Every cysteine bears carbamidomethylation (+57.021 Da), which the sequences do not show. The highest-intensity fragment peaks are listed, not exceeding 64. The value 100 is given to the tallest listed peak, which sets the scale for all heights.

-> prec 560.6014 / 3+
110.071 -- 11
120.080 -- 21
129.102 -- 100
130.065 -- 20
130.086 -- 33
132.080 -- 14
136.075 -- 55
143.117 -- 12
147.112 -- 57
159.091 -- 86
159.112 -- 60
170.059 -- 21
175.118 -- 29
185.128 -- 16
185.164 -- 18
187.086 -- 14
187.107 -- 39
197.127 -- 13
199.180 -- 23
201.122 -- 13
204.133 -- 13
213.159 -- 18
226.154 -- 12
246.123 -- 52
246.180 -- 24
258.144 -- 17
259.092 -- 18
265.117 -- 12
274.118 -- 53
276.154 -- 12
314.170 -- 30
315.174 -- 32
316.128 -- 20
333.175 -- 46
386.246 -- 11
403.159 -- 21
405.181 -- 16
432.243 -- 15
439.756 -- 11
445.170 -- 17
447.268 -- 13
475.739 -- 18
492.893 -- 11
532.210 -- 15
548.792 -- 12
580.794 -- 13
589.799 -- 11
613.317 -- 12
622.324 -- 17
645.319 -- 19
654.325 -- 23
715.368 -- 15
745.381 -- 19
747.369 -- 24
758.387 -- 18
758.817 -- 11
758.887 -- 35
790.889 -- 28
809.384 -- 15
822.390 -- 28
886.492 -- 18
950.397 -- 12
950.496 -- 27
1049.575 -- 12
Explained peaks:
147.11 y1 +K
276.15 y2 +E
333.18 y3 +G
432.24 y4 +V
187.11 b2 +VS
129.10 y1-H2O
130.09 y1-NH3
258.14 y2-H2O
159.11 a2
403.16 internal SWE
445.17 internal WEE
159.09 W immonium
Candidates:
1. VSWEEVKNEM[+15.9949]VGEK 99%
Mods: oxidation on M10
Formula: C72H114N18O26S
Calculated mass: 1678.7872 Da
Explained intensity: 33%
Bonds covered: 5 of 13
Organism: Homo sapiens
Order not shown by the fragments: V1-S2, W3-M10

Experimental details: Origin (species): Homo sapiens. Conditions of this sample: clinical group: histologically normal; time: adult; material: pancreas; extract: SDS-PAGE gel protein fractionation; method: gel fractionation, LTQ Orbitrap Elite; fraction: 14. Enzyme: trypsin. Fragmentation | HCD.